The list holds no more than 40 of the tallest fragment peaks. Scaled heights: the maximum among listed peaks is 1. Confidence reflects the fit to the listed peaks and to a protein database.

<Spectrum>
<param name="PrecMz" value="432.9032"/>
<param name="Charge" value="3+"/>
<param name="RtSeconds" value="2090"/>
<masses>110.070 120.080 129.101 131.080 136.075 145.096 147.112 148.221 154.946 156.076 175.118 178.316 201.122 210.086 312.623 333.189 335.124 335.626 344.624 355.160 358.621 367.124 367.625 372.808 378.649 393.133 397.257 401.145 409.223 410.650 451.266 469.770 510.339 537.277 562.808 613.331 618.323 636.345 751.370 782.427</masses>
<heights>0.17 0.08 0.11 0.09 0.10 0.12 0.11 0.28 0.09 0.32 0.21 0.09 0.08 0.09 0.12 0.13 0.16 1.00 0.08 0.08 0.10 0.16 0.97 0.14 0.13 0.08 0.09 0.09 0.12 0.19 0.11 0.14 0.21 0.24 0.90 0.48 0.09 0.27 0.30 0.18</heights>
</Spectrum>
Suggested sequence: ATWRPPHYIR
How sure: 50%
Runners-up: ATWRPPHYLR - 50%
Leucine and isoleucine cannot be told apart here.
Neutral mass: 1295.688 Da
Ion assignments (first sequence): immonium H = 110.070; immonium Y = 136.075; a2 = 145.096; y1 = 175.118; y9+++ = 409.223; y3 = 451.266; y7++ = 469.770; y8++ = 562.808; y9++ = 613.331; y6 = 782.427

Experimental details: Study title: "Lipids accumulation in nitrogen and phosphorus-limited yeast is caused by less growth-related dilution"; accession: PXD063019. The study covers Yarrowia lipolytica and Rhodotorula toruloides. The peptides come from proteins digested with trypsin. Peptides were fragmented with HCD.